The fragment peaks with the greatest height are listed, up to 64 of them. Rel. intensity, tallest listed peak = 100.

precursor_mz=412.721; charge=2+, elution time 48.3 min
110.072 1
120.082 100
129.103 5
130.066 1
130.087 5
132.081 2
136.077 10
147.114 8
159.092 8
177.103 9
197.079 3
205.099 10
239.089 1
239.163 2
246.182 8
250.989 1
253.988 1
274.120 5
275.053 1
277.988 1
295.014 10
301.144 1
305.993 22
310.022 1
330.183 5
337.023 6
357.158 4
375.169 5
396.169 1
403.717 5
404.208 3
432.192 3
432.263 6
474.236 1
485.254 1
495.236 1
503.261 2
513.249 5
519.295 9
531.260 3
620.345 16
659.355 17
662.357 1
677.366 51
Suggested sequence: FGTSWVK - confident, 99%
Mods: none | Elemental formula: C40H57N9O10 | Calculated monoisotopic mass: 823.4228 Da | Taxon: Homo sapiens | Precursor neutral mass: 823.427 Da | Residues whose order the peaks leave open: none
Ions assigned:
- 147.114: y(1)
- 246.182: y(2)
- 432.263: y(3)
- 519.295: y(4)
- 620.345: y(5)
- 677.366: y(6)
- 205.099: b(2)
- 129.103: y(1)-H2O
- 130.087: y(1)-NH3
- 659.355: y(6)-H2O
- 330.183: y(6)-H2O^2
- 375.169: b(4)-H2O
- 177.103: a(2)
- 403.717: parent-H2O^2
- 404.208: parent-NH3^2
- 274.120: SW internal
- 432.192: GTSW internal
- 474.236: TSWV internal
- 120.082: imm. F
- 159.092: imm. W

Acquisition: The origin of the sample is Homo sapiens. MS/MS fragmentation: HCD.